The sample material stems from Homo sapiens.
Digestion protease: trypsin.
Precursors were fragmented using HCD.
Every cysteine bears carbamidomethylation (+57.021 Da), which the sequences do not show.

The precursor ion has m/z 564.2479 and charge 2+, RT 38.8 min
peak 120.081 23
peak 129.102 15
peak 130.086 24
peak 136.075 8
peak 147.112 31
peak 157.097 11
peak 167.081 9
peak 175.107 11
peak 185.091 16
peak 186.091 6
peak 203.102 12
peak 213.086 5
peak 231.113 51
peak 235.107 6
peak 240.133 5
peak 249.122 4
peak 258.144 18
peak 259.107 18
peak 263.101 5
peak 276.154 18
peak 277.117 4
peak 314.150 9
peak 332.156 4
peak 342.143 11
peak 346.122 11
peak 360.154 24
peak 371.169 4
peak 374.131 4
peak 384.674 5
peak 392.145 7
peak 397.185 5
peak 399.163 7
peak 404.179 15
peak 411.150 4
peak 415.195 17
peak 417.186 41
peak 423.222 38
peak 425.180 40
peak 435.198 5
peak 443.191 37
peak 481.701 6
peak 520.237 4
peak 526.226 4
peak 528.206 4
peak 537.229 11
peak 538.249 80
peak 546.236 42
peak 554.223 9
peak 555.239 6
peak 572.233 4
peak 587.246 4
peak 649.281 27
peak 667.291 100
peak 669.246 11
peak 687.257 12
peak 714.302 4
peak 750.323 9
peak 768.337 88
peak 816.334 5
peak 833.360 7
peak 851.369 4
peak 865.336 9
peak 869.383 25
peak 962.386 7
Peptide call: [Gln->pyro-Glu]-QFTTEDFEK - very high, 99%
PTMs: cyclisation to pyroglutamate on the N-terminus | Error: -0.6 ppm | Share of listed intensity explained: 71% | Bonds covered: 7 of 8 | From protein: Minichromosome maintenance domain-containing protein 2 (MCMDC2, Q4G0Z9) | Protein positions: 534-542 | Residues whose order the peaks leave open: Q1-F2
Identified fragments:
peak 120.081 23 = imm(F)
peak 129.102 15 = y1-H2O+
peak 130.086 24 = y1-NH3+
peak 136.075 8 = ?
peak 147.112 31 = y1+
peak 157.097 11 = ?
peak 167.081 9 = ?
peak 175.107 11 = internal TT-CO
peak 185.091 16 = internal TT-H2O
peak 186.091 6 = ?
peak 203.102 12 = internal TT
peak 213.086 5 = ?
peak 231.113 51 = a2+
peak 235.107 6 = internal DF-CO
peak 240.133 5 = ?
peak 249.122 4 = internal FT
peak 258.144 18 = y2-H2O+
peak 259.107 18 = b2+
peak 263.101 5 = internal DF
peak 276.154 18 = y2+
peak 277.117 4 = internal FE
peak 314.150 9 = ?
peak 332.156 4 = a3+
peak 342.143 11 = b3-H2O+
peak 346.122 11 = internal TED
peak 360.154 24 = b3+
peak 371.169 4 = ?
peak 374.131 4 = internal EDF-H2O
peak 384.674 5 = y6++
peak 392.145 7 = internal EDF
peak 397.185 5 = ?
peak 399.163 7 = ?
peak 404.179 15 = ?
peak 411.150 4 = ?
peak 415.195 17 = ?
peak 417.186 41 = ?
peak 423.222 38 = y3+
peak 425.180 40 = ?
peak 435.198 5 = y7++
peak 443.191 37 = b4-H2O+
peak 481.701 6 = ?
peak 520.237 4 = y4-H2O+
peak 526.226 4 = ?
peak 528.206 4 = ?
peak 537.229 11 = ?
peak 538.249 80 = y4+
peak 546.236 42 = ?
peak 554.223 9 = ?
peak 555.239 6 = p-H2O++
peak 572.233 4 = b5-H2O+
peak 587.246 4 = ?
peak 649.281 27 = y5-H2O+
peak 667.291 100 = y5+
peak 669.246 11 = ?
peak 687.257 12 = b6-H2O+
peak 714.302 4 = ?
peak 750.323 9 = y6-H2O+
peak 768.337 88 = y6+
peak 816.334 5 = ?
peak 833.360 7 = ?
peak 851.369 4 = y7-H2O+
peak 865.336 9 = ?
peak 869.383 25 = y7+
peak 962.386 7 = ?